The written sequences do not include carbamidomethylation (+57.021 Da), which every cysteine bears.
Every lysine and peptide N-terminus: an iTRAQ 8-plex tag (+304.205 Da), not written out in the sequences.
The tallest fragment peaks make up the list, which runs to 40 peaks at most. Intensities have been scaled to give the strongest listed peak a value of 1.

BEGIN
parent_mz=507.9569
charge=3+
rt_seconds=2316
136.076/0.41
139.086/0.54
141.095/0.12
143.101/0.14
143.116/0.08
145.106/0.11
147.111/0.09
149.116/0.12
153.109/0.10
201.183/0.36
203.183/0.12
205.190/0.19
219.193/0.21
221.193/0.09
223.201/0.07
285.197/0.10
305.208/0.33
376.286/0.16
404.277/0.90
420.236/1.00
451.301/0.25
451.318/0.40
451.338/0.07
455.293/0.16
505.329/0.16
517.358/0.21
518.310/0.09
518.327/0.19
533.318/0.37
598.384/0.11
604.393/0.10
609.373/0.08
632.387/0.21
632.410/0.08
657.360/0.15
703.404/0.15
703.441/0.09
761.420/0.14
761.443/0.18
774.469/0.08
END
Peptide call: DLVEYFK
Confidence: 0.99
Runners-up: -
Mods: only the fixed ones; Calculated mass: 1520.8700 Da; Share of listed intensity explained: 38%; Bonds covered: 6 of 6; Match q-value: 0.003; Protein match: GB1/RHD3-type G domain-containing protein (ATL2, A0ABI7XFV2); Position in protein: 351-357; Residues the ladder does not order: none
Annotated peaks: 451.318 is y1, 598.384 is y2, 420.236 is b1, 533.318 is b2, 632.387 is b3, 761.443 is b4, 505.329 is a2, 604.393 is a3, 136.076 is imm(Y), 305.208 is intact tag

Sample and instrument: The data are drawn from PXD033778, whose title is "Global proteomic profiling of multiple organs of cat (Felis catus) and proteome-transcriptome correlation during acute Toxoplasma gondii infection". Taxonomy: Felis catus. Recorded for this sample: time: 7 days post-infection. Cleavage enzyme: trypsin. Data were collected on TripleTOF 5600.